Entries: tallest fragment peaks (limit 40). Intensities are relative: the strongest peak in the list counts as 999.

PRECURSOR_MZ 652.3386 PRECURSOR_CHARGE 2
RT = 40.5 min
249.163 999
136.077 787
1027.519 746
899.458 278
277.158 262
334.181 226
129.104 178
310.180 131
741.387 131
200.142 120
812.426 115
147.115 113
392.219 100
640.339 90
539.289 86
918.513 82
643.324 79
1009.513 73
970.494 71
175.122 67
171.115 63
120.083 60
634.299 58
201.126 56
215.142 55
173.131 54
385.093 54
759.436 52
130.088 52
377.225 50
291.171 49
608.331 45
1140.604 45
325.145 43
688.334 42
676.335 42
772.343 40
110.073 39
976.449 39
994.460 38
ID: YLGASATTFTGSK (0.99)
Modifications: none
Elemental formula: C58H90N14O20
Precursor error: +13.1 ppm
Cleavages seen: 11 of 12
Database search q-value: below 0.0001
Protein match: / Glutamine transport system permease protein GlnP (TC 3.A.1.3.2) (C122C_0941, A0A9Q3SYM0)
Protein's organism: Leuconostoc gasicomitatum
Measured neutral mass: 1302.663 Da
Stretches of unproven order: G11-S12
Marked peaks: 249.163 a2, 136.077 immonium Y, 1027.519 y11, 899.458 y9, 277.158 b2, 334.181 b3, 129.104 y1-H2O, 741.387 y7, 812.426 y8, 147.115 y1, 392.219 y4, 640.339 y6, 539.289 y5, 1009.513 y11-H2O, 970.494 y10, 171.115 LG internal, 120.083 immonium F, 130.088 y1-NH3, 291.171 y3, 1140.604 y12

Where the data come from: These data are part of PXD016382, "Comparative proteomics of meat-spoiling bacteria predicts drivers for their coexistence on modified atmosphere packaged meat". The protein sample was treated with trypsin for digestion. The peptide ions were fragmented by HCD; the mass spectrometer was Q Exactive HF-X.